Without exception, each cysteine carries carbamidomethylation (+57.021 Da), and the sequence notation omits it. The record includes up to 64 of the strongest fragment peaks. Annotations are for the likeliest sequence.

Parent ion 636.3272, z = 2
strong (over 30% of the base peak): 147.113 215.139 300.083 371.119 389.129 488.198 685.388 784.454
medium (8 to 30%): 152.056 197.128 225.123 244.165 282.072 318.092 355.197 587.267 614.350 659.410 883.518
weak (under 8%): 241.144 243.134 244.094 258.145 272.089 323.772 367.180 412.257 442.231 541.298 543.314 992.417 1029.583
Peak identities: 147.113: y1, 244.165: y2, 258.145: int. SAV, 300.083: b3-H2O, 318.092: b3, 355.197: y3-H2O, 371.119: b4-H2O, 389.129: b4, 488.198: b5, 543.314: y5, 587.267: b6, 614.350: y6, 685.388: y7, 784.454: y8, 883.518: y9
Candidates:
1. [Formyl]-SDSAVVAAAVEPK | highly likely, 85%
Molecular formula: C54H90N14O21
Precursor error: -0.5 ppm
Cleavages seen: 8 of 12
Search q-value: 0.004
Protein match: Histone 24 (his-24, P10771)
Residues: 2-14
Taxon: Caenorhabditis elegans
Observed mass: 1270.640 Da
Stretches of unproven order: S1-S3, A9-E11

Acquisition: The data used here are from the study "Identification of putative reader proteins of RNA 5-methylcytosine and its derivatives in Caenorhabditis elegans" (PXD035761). In terms of species, the sample is from Caenorhabditis elegans. Sample conditions: material: whole worm lysate, RNA bait pulldown; time: gravid adult; medium: NGM plates with E. coli HB101. The peptides result from digestion with trypsin. The spectra were recorded on Q Exactive. The peak lists were processed by MaxQuant, which moves fragments of known charge to their 1+ m/z.